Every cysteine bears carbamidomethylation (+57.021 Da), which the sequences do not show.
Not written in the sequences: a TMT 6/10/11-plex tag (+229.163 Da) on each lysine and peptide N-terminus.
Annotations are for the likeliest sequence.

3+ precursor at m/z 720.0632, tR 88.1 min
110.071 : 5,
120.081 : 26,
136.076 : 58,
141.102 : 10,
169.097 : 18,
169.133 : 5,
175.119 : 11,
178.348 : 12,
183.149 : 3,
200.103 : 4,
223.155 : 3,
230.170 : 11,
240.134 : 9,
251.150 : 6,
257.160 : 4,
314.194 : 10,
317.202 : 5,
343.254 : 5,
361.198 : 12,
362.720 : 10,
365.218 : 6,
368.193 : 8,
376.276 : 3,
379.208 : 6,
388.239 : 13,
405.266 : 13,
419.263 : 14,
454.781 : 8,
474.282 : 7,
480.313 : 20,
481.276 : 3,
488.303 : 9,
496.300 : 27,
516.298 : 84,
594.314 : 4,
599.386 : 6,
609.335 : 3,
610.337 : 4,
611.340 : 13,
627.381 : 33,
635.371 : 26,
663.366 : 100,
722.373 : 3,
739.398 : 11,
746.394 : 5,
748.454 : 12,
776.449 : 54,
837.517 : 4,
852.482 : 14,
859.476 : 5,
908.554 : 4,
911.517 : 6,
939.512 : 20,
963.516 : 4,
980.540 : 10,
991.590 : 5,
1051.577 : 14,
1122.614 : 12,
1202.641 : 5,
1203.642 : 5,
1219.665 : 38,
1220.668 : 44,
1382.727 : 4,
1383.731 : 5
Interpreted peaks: 663.366 = b4, 516.298 = b3, 136.076 = immonium Y, 776.449 = b5, 1220.668 = y10 13C, 1219.665 = y10, 635.371 = a4, 120.081 = immonium F, 939.512 = b6, 169.097 = internal-PA, 852.482 = y6, 1051.577 = y8, 388.239 = b2, 611.340 = y4, 1122.614 = y9, 361.198 = y2, 748.454 = a5, 175.119 = y1, 739.398 = y5, 230.170 = cleaved tag, 141.102 = internal-PA-CO, 980.540 = y7, 240.134 = internal-PAA, 488.303 = a3, 368.193 = internal-PAAQ, 474.282 = y3, 379.208 = internal-LQH, 911.517 = a6, 251.150 = internal-HL, 317.202 = b1, 110.071 = immonium H, 1383.731 = y11 13C, 1203.642 = y10-NH3 13C, 1202.641 = y10-NH3, 200.103 = internal-AQ, 594.314 = y4-NH3, 1382.727 = y11, 610.337 = y10++, 963.516 = y7-NH3, 481.276 = internal-PAAQL, 722.373 = y5-NH3, 223.155 = internal-HL-CO, 609.335 = internal-PAAQLQ
Proposed sequence: SAQFLYPAAQLQHLWR 0.99
Monoisotopic mass: 2157.1686 Da
Mass error: -0.4 ppm
Share of listed intensity explained: 78%
Cleavages seen: 15 of 15
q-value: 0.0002
Precursor neutral mass: 2157.168 Da

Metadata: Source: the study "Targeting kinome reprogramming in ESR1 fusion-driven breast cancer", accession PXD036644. The study covers Homo sapiens and Mus musculus. Sample conditions: material: patient-derived xenograft tumor; clinical group: ER-positive breast cancer; fraction: 05. The proteins had been digested by trypsin. Data were collected with HCD fragmentation on LTQ Orbitrap.